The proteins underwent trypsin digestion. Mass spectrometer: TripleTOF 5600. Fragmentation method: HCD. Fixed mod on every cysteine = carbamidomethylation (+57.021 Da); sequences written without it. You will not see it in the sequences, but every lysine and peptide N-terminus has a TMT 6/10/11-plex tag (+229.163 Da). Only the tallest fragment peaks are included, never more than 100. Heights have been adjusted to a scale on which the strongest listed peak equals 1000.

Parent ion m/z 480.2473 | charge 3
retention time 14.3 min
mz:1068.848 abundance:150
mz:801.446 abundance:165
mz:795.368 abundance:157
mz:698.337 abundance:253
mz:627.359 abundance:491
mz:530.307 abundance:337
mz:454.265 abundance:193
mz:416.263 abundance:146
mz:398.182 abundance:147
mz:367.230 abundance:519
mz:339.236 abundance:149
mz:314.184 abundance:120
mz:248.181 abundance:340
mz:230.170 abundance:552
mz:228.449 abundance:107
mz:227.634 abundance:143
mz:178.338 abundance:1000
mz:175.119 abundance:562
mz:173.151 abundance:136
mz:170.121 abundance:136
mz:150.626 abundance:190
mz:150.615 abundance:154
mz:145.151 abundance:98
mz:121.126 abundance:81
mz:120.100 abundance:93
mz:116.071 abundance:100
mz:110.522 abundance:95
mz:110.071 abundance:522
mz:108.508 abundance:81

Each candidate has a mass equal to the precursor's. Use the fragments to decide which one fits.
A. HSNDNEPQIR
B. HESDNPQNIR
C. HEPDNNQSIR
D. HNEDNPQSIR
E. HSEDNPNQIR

E
Matched b and y ion counts: 5 for A, 6 for B, 2 for C, 2 for D and 9 for E.

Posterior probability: 0.99
Fragment annotation: 110.071 = imm(H); 175.119 = y1; 227.634 = b2++; 230.170 = tag ion; 314.184 = y5++; 339.236 = a1; 367.230 = b1; 398.182 = b5-NH3++; 416.263 = y3; 454.265 = b2; 530.307 = y4; 627.359 = y5; 698.337 = b4